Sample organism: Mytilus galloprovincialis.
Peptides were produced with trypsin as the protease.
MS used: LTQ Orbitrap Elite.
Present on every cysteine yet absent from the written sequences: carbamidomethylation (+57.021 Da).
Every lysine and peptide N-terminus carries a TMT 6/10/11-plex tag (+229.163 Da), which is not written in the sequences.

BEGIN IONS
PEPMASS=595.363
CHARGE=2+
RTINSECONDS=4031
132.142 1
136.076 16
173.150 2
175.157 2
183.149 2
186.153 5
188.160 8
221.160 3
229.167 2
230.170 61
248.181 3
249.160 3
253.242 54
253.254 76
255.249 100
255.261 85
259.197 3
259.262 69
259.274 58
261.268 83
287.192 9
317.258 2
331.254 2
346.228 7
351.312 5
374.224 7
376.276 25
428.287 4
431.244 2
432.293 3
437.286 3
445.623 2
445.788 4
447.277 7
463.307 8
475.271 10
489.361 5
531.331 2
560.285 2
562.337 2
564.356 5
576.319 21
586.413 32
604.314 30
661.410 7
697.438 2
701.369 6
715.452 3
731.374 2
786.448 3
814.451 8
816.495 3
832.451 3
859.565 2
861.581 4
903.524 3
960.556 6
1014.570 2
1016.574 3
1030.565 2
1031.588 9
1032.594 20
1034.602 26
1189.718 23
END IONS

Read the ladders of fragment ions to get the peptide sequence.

Charge 2+ and m/z 595.363 put the neutral mass of the precursor at 1188.711 Da.

From a start of water plus a proton (19.018), the y ions read from the C-terminal end:
y1 376.276: +357.258 = K(+229.16)
y2 489.361: +113.085 = L/I
y3 586.413: +97.052 = P
y4 715.452: +129.039 = E
y5 816.495: +101.043 = T
Delta (MH+ - last y): 373.22 = tentatively G + S, after taking off the terminal +229.16, order unknown

Series: b; read from: N-terminus; start: a proton (1.007):
b1 287.192: +286.185 = G with the terminal +229.16
b2 374.224: +87.032 = S
b3 475.271: +101.047 = T
b4 604.314: +129.043 = E
b5 701.369: +97.055 = P
b6 814.451: +113.082 = L/I
Step from the last b ion to MH+ less water: 357.26 = K(+229.16)

Spectrum assigned to GSTEPLK (calc. 1188.712 Da). These steps cannot tell L from I.

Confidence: 99%
Annotated peaks: 230.170 -> cleaved tag; 259.197 -> a1; 287.192 -> b1; 346.228 -> a2; 374.224 -> b2; 376.276 -> y1; 447.277 -> a3; 475.271 -> b3; 489.361 -> y2; 576.319 -> a4; 586.413 -> y3; 604.314 -> b4; 697.438 -> y4-H2O; 701.369 -> b5; 715.452 -> y4; 814.451 -> b6; 816.495 -> y5; 1189.718 -> p